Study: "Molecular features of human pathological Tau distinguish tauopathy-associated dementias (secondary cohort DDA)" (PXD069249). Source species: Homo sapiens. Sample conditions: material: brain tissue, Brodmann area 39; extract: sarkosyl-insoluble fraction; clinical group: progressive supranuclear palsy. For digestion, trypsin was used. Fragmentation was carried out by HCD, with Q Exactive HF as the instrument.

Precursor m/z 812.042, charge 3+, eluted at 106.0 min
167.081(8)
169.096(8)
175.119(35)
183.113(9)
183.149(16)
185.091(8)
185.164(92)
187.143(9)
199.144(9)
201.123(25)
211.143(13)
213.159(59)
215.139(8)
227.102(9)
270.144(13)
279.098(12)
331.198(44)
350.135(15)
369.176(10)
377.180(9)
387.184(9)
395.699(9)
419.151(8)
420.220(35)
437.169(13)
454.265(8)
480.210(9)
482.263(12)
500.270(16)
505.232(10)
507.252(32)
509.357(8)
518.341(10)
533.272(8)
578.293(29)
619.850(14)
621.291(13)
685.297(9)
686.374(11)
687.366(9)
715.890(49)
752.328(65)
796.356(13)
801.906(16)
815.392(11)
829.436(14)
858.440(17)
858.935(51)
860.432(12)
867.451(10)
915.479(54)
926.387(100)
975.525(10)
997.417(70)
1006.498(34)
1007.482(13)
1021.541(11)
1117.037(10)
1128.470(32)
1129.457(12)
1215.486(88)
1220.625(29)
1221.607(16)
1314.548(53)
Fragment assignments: {"y1": 175.119, "internal AYD": 350.135, "internal PSTT": 387.184, "b4-H2O": 419.151, "y4": 420.220, "b4": 437.169, "internal PSTTI": 500.270, "y5": 507.252, "y6": 578.293, "b6": 621.291, "y7": 752.328, "y8": 926.387, "y9": 997.417, "b10": 1007.482, "y10": 1128.470, "y11": 1215.486, "y12": 1314.548}
ID: SAYDALPSTTIVSMAC(+71.04)C(+71.04)ASGSTR, probability 99%
Mods: propionamide on C16 and propionamide on C17
Theoretical neutral mass: 2433.0974 Da
Bonds covered: 13 of 22
From protein: Glycogen debranching enzyme (AGL, P35573)
Residues: 636-658
Organism: Homo sapiens
Observed mass: 2433.104 Da
Stretches of unproven order: S1-D4, A5-L6, P7-T10, G20-T22